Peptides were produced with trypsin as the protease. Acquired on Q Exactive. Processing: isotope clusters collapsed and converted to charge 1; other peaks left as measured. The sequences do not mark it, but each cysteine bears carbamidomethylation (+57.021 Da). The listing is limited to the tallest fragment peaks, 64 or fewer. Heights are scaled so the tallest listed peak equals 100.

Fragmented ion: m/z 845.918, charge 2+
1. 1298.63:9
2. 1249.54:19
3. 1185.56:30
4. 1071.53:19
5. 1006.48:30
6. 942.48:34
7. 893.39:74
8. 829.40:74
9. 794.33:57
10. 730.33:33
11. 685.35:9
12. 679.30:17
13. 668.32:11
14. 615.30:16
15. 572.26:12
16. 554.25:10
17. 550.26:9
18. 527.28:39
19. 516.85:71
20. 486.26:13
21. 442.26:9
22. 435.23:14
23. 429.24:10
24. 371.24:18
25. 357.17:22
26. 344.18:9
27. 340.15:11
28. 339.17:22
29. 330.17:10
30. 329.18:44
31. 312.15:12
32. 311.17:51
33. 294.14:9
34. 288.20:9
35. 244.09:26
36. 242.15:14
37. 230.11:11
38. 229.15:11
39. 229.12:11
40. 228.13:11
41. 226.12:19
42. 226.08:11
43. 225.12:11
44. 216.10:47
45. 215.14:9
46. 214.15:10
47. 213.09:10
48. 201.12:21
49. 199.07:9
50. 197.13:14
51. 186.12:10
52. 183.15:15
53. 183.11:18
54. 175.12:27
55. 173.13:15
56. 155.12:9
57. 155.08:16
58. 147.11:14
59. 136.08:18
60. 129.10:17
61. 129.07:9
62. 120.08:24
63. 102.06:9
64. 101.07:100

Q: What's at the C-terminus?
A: Arginine, i.e. R.

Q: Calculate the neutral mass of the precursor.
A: 1689.821 Da; that is (m/z − 1.00728) times 2.

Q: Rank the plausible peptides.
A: VTQLNEIVDEDM(ox)IR
Confidence: secure

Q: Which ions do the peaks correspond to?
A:
101.07 → imm Q
102.06 → imm E
173.13 → a2
175.12 → y1
183.11 → b2-H2O
201.12 → b2
288.20 → y2
311.17 → b3-H2O
312.15 → b3-NH3
329.18 → b3
339.17 → int(LNE-H2O)
357.17 → int(LNE)
371.24 → y3-CH4SO
435.23 → y3
442.26 → b4
486.26 → y4-CH4SO
550.26 → y4
668.32 → b6-NH3
679.30 → y5
685.35 → b6
730.33 → y6-CH4SO
794.33 → y6
829.40 → y7-CH4SO
893.39 → y7
942.48 → y8-CH4SO
1006.48 → y8
1071.53 → y9-CH4SO
1185.56 → y10-CH4SO
1249.54 → y10

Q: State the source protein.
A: Eukaryotic translation initiation factor 3 subunit G (TIF35, A0AAV5QQN4, Saccharomycopsis crataegensis), residues 198 to 211.

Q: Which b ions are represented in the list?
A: b2, b3, b4 and b6.

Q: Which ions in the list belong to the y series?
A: y1, y2, y3, y4, y5, y6, y7, y8 and y10.